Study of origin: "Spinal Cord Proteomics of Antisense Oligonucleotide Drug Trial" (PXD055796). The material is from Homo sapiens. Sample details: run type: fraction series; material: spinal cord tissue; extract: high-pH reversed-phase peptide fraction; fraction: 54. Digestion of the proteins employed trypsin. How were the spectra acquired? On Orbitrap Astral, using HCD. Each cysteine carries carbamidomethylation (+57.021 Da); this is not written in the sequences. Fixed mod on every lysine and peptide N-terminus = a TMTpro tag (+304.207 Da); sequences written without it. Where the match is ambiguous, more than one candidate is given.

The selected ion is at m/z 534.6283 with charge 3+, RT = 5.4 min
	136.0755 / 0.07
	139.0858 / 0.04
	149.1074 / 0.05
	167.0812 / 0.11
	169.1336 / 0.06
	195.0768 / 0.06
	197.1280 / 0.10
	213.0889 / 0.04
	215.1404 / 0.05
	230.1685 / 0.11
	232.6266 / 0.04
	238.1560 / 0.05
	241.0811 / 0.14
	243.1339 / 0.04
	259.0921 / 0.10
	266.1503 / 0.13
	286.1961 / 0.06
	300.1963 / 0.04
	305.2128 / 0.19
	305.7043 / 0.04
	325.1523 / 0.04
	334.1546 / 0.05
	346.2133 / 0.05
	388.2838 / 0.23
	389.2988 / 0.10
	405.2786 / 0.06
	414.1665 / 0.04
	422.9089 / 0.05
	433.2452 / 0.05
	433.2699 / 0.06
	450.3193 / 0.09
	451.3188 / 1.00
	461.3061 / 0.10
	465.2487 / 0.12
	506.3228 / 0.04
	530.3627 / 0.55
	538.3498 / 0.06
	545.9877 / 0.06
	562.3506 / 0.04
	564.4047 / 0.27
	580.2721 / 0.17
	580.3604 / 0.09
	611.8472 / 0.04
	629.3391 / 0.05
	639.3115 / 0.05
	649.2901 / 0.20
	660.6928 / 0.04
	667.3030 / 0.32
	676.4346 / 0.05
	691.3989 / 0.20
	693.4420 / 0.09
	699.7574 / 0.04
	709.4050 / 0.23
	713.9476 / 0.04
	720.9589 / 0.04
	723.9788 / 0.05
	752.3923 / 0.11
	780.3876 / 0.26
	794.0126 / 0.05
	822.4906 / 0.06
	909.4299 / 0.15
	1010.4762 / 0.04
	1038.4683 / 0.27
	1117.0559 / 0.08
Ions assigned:
m/z 215.1404: int LE-CO
m/z 241.0811: int EE-H2O
m/z 243.1339: int LE
m/z 259.0921: int EE
m/z 305.2128: tag ion
m/z 451.3188: y1+
m/z 465.2487: b1+
m/z 564.4047: y2+
m/z 580.2721: b2+
m/z 639.3115: a3+
m/z 649.2901: b3-H2O+
m/z 667.3030: b3+
m/z 693.4420: y3+
m/z 752.3923: a4+
m/z 780.3876: b4+
m/z 822.4906: y4+
m/z 909.4299: b5+
m/z 1010.4762: a6+
m/z 1038.4683: b6+
Proposed peptide: CN[Deamidated]SLEEIK [0.99]
Molecular formula: C56[13C]14H118N12[15N]4O23S
Precursor mass error: +0.2 ppm
Explained intensity: 50%
Cleavages seen: 7 of 7
Taxon: Homo sapiens
Measured neutral mass: 1600.863 Da